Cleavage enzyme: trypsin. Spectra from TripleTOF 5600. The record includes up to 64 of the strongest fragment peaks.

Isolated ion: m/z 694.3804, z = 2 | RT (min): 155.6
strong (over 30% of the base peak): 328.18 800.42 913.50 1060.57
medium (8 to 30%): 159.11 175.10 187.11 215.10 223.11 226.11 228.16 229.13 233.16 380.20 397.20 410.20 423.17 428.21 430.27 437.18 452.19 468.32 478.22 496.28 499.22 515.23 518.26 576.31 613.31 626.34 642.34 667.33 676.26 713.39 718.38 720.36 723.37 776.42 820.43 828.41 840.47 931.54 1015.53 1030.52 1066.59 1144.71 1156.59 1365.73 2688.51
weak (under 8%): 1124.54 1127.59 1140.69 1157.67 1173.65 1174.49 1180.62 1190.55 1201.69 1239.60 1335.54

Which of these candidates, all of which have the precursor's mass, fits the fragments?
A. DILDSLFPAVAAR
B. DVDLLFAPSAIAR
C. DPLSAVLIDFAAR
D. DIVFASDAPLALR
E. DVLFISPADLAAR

Candidate E.

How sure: confident
Marked peaks: a2+ at 187.11, b2+ at 215.10, b3+ at 328.18, int. PADL at 397.20, y4+ at 430.27, y7+ at 713.39, y8+ at 800.42, y9+ at 913.50, y10+ at 1060.57, y11+ at 1173.65